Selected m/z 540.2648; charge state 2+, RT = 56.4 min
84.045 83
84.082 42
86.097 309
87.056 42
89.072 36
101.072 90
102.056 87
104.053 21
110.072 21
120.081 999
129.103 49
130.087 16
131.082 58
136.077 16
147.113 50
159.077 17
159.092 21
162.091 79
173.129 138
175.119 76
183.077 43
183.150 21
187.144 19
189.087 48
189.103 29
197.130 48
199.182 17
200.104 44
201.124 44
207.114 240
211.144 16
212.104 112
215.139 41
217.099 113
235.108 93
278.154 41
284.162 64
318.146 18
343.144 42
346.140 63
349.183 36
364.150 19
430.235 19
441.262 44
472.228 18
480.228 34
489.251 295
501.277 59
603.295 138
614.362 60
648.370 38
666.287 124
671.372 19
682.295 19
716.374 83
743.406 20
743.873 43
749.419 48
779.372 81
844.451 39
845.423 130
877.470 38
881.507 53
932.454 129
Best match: FSEINPNMK
Assignment confidence: 99%
Formula: C47H74N12O15S | Calculated mass: 1078.5117 Da | Error: +3.1 ppm | Protein match: Adhesion G protein-coupled receptor E5 (Adgre5, Q9Z0M6) | Protein's organism: Mus musculus | Observed mass: 1078.515 Da | Residues the ladder does not order: P6-N7
Assigned peaks:
ion	m/z
immonium E-H2O	84.045
immonium K-NH3	84.082
immonium L/I	86.097
immonium N	87.056
immonium E	102.056
immonium M	104.053
immonium F	120.081
y1-H2O	129.103
y1-NH3	130.087
y1	147.113
a2	207.114
int(NP)	212.104
b2-H2O	217.099
b2	235.108
y2	278.154
int(PNM)	343.144
b3-H2O	346.140
b3	364.150
y4-NH3	472.228
y4	489.251
y5	603.295
y6	716.374
y7	845.423
y8	932.454

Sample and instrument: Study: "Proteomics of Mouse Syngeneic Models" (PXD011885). Organism: Mus musculus. Recorded for this sample: strain: EL4; tumor type: T cell lymphoma; extract: membrane-enriched fraction. Digested with trypsin. The instrument was Q Exactive, and the fragmentation method was HCD.